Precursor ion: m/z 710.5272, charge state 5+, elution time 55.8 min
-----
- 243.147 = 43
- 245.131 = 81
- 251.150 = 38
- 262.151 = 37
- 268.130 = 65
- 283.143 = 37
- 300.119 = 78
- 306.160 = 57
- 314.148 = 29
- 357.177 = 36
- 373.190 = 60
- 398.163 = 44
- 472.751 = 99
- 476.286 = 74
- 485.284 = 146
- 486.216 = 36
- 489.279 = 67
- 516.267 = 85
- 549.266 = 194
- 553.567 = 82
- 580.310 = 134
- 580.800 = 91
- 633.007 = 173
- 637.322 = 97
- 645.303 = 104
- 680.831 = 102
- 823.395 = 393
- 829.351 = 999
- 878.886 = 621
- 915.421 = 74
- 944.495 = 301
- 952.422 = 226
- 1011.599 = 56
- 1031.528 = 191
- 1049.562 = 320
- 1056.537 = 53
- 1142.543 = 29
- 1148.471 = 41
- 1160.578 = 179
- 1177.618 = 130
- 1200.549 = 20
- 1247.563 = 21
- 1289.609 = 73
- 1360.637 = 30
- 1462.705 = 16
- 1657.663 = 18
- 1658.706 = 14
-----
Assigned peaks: {"262.151": "y2", "476.286": "y4", "944.495": "y8", "472.751": "y8^2", "1031.528": "y9", "516.267": "y9^2", "1160.578": "y10", "1289.609": "y11", "680.831": "y12^2", "823.395": "y15^2", "549.266": "y15^3", "829.351": "b15^2", "878.886": "b16^2", "952.422": "b17^2", "268.130": "b3-H2O", "398.163": "b8-H2O^2", "245.131": "FP internal", "357.177": "PSTA internal"}
ID: TPSSHSTDTRDEEVDVFPSTAEESPFSHTLSR 0.90
Chemical formula: C149H226N42O59
Theoretical neutral mass: 3547.5975 Da
Precursor error: +0.6 ppm
Explained intensity: 64%
Cleavages seen: 10 of 31
Organism: Mus musculus
Order not fixed by the main ion series: T1-D15, P18-T20, P25-H28, T29-L30, S31-R32

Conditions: The sample was sourced from Mus musculus. Recorded for this sample: material: nuclear extract; extract: GFP-trap immunoprecipitate. Digestion was done with trypsin. Peptides were fragmented with HCD and the spectra were recorded on Q Exactive HF-X.